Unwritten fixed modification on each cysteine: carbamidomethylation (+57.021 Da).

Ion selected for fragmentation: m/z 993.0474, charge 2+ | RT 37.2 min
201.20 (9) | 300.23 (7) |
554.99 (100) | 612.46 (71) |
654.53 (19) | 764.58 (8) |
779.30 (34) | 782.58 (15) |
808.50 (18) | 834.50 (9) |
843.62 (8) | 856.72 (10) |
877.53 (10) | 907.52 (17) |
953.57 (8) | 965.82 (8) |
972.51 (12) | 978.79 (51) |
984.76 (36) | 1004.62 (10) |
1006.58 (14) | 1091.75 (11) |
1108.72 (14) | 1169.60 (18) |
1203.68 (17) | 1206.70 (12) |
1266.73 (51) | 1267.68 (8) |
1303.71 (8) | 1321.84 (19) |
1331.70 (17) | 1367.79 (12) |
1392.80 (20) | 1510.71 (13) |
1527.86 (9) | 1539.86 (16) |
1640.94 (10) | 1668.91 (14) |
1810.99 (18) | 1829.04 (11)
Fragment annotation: 654.53 y6, 782.58 y7 +Q, 1108.72 y10 +IGR, 554.99 y10++, 612.46 y11++ +D, 779.30 y14++ +FAD, 843.62 y15++ +E, 201.20 b2 +SL, 300.23 b3 +V, 877.53 b8, 1203.68 b11 +IGR, 1331.70 b12 +Q, 1527.86 b14 +PV, 1640.94 b15 +L, 1810.99 b17 +LG, 764.58 y7-H2O, 1091.75 y10-NH3, 1206.70 y11-NH3, 1321.84 y12-NH3, 1392.80 y13-NH3, 1539.86 y14-NH3, 1668.91 y15-NH3, 834.50 y15-H2O++, 972.51 b9-H2O, 1510.71 b14-NH3, 1303.71 a12
Candidate sequences:
- SLVEFADDIGRQPVLLGR 99%
Formula: C88H145N25O27
Theoretical neutral mass: 1984.0742 Da
Precursor error: +3.1 ppm
Matched intensity: 65%
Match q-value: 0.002
Measured neutral mass: 1984.080 Da

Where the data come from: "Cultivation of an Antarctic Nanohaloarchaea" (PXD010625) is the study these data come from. Experimental condition: run type: fraction series; organism: Candidatus Nanohaloarchaeum antarcticus with Halorubrum lacusprofundi (enrichment co-culture); material: cells (whole cell protein extract); extract: SDS-PAGE gel slice, in-gel trypsin digest; fraction: gel slice below 52 kDa. Digested with trypsin. Spectra from Orbitrap Fusion Lumos. The fragment scans are low resolution (about ±0.5 m/z).